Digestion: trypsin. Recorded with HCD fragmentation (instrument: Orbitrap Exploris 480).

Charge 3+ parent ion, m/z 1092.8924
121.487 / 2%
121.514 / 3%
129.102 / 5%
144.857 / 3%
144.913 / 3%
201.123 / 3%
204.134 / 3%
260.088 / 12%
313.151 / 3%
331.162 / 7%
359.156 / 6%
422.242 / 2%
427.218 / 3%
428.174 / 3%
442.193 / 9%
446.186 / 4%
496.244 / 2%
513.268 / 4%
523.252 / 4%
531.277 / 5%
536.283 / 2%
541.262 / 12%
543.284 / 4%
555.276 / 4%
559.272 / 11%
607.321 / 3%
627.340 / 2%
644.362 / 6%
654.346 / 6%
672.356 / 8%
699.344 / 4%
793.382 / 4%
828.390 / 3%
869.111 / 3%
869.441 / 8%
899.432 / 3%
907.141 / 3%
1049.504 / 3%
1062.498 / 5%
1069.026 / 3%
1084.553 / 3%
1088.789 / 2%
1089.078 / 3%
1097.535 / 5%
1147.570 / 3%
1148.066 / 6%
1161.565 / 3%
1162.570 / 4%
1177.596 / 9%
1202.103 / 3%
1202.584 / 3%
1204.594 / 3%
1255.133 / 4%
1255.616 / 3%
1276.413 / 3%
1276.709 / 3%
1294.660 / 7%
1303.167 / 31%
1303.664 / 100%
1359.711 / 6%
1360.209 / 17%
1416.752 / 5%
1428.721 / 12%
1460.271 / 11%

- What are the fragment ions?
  [(204.134, "y2 +GK"), (422.242, "y4 +FA"), (536.283, "y5 +N"), (699.344, "y6 +Y"), (828.390, "y7 +E"), (899.432, "y8 +A"), (1062.498, "y9 +Y"), (1161.565, "y10 +V"), (1428.721, "y13 +PGI"), (1147.570, "y21 2+"), (1303.167, "y24 2+ +PTL"), (1359.711, "y25 2+ +L"), (260.088, "b3 +SDG"), (359.156, "b4 +V"), (446.186, "b5 +S"), (559.272, "b6 +L"), (672.356, "b7 +L"), (129.102, "y1-H2O"), (1294.660, "y24-NH3 2+"), (428.174, "b5-H2O"), (541.262, "b6-H2O"), (654.346, "b7-H2O"), (331.162, "a4"), (531.277, "a6"), (644.362, "a7"), (607.321, "internal PTLTGH"), (1148.066, "y21 2+ isotope"), (1162.570, "y10 isotope"), (1360.209, "y25 2+ isotope")]

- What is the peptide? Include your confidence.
  1. SDGVSLLPTLTGHADQQKPGIVYAEYNFAGK (99%)

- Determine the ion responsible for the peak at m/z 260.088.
  Ion: b3. m/z: 260.088. Corresponds to the first 3 residues (SDG), charge 1+.

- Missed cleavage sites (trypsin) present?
  The peptide contains none.